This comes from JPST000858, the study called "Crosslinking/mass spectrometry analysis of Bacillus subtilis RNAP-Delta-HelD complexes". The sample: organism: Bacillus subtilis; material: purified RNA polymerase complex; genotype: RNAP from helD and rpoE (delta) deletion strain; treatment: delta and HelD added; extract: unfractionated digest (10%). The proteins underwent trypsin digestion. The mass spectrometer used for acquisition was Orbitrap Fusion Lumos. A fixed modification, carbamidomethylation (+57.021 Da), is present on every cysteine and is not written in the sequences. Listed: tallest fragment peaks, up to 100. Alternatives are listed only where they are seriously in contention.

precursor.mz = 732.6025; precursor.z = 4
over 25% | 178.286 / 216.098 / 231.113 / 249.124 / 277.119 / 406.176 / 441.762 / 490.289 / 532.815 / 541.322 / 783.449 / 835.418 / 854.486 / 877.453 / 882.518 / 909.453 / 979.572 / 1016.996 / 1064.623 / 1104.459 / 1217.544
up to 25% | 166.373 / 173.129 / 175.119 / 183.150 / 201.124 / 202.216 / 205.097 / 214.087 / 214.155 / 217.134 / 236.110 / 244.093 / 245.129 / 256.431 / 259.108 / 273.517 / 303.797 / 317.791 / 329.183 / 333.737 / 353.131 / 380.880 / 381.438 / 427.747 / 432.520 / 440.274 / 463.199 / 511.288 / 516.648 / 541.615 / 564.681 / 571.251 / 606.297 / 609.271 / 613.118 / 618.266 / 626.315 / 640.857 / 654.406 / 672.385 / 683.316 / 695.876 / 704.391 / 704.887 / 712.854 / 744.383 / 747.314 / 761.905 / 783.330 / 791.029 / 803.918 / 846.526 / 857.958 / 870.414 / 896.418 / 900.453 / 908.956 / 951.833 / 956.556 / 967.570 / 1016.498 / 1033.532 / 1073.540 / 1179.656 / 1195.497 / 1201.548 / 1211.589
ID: EFFGSSQLSQFM(+15.99)DQTNPLAELTHKR
Confidence: 0.99
Modified residues: oxidation on M12
Formula: C128H195N35O42S
Precursor error: -3.8 ppm
Share of listed intensity explained: 38%
Cleavages seen: 15 of 24
Precursor neutral mass: 2926.381 Da
Assignments: 175.119 [y1 +R] | 440.274 [y3 +HK] | 541.322 [y4 +T] | 654.406 [y5 +L] | 783.449 [y6 +E] | 854.486 [y7 +A] | 427.747 [y7++] | 967.570 [y8 +L] | 1064.623 [y9 +P] | 532.815 [y9++] | 704.391 [y12++ +QTN] | 761.905 [y13++ +D] | 835.418 [y14++ +M(+15.99)] | 908.956 [y15++ +F] | 1016.498 [y17++ +SQ] | 277.119 [b2 +EF] | 783.330 [b7] | 896.418 [b8 +L] | 695.876 [y12-NH3++] | 259.108 [b2-H2O] | 406.176 [b3-H2O] | 463.199 [b4-H2O] | 249.124 [a2] | 329.183 [SQL internal]